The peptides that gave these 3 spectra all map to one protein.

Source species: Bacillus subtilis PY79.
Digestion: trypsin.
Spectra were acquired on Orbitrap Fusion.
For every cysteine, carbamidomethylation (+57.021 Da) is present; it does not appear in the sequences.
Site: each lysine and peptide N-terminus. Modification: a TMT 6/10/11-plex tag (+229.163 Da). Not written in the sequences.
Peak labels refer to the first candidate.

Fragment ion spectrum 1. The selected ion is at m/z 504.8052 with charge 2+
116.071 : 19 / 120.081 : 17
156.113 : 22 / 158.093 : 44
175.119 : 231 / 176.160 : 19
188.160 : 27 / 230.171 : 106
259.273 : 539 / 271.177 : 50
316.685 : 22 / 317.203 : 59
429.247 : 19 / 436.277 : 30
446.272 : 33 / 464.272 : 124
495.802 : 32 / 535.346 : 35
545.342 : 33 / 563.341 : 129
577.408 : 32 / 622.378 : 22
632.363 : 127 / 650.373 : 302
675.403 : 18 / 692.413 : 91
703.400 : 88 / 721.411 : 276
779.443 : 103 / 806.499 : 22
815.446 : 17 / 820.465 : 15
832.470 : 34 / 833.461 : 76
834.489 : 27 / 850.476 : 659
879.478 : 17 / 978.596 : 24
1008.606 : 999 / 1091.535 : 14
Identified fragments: 175.119 = y(1); 446.272 = y(4); 545.342 = y(5); 692.413 = y(6); 317.203 = b(1); 464.272 = b(2); 563.341 = b(3); 650.373 = b(4); 721.411 = b(5); 834.489 = b(6); 158.093 = y(1)-NH3; 271.177 = y(2)-NH3; 429.247 = y(4)-NH3; 632.363 = b(4)-H2O; 703.400 = b(5)-H2O; 436.277 = a(2); 535.346 = a(3); 622.378 = a(4); 806.499 = a(6); 495.802 = parent-H2O++; 1008.606 = parent; 120.081 = Imm-F; 230.171 = intact tag
Potential peptides:
* SFVSAIR | 99%

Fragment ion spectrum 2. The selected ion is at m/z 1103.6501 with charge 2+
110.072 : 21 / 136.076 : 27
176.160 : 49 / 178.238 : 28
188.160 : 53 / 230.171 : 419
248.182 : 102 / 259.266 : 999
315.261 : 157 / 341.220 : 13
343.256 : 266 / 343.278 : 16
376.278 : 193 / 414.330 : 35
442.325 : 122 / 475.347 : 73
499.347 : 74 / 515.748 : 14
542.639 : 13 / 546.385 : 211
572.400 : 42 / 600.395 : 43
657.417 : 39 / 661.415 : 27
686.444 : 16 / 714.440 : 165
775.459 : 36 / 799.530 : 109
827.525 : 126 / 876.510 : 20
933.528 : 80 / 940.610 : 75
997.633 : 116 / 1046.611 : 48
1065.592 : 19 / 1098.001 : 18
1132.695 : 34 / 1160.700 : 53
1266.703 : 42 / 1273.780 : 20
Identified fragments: 376.278 = y(1); 475.347 = y(2); 546.385 = y(3); 661.415 = y(4); 775.459 = y(5); 876.510 = y(6); 933.528 = y(7); 1046.611 = y(8); 1266.703 = y(10); 343.256 = b(1); 442.325 = b(2); 499.347 = b(3); 600.395 = b(4); 657.417 = b(5); 714.440 = b(6); 827.525 = b(7); 940.610 = b(8); 997.633 = b(9); 1160.700 = b(10); 1273.780 = b(11); 315.261 = a(1); 414.330 = a(2); 572.400 = a(4); 686.444 = a(6); 799.530 = a(7); 1132.695 = a(10); 341.220 = internal GGLL; 136.076 = Imm-Y; 230.171 = intact tag
Potential peptides:
* LVGTGGLLGYLGTNDAVK | 99%

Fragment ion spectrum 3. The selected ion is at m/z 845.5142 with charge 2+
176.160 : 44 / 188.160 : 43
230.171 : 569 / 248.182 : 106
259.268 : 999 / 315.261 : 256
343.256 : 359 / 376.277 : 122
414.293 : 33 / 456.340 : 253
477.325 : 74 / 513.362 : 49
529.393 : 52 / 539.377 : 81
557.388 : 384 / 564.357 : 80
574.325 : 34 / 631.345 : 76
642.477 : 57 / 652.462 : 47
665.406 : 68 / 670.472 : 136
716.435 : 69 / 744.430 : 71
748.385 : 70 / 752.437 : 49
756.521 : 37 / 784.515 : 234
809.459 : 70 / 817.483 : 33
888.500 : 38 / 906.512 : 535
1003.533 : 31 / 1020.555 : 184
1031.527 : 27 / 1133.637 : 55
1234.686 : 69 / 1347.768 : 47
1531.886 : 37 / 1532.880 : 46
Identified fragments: 376.277 = y(1); 477.325 = y(2); 564.357 = y(3); 665.406 = y(4); 752.437 = y(5); 809.459 = y(6); 906.512 = y(7); 1020.555 = y(8); 1133.637 = y(9); 1234.686 = y(10); 1347.768 = y(11); 343.256 = b(1); 456.340 = b(2); 557.388 = b(3); 670.472 = b(4); 784.515 = b(5); 888.500 = y(7)-H2O; 1003.533 = y(8)-NH3; 539.377 = b(3)-H2O; 652.462 = b(4)-H2O; 315.261 = a(1); 529.393 = a(3); 642.477 = a(4); 756.521 = a(5); 230.171 = intact tag
Potential peptides:
* ILTINPGSTSTK | 99%

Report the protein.
Probable butyrate kinase (buk, P54532).

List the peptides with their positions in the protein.
ILTINPGSTSTK (10-21), LVGTGGLLGYLGTNDAVK (247-264), SFVSAIR (316-322).

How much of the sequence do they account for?
10% (37 of 363 residues).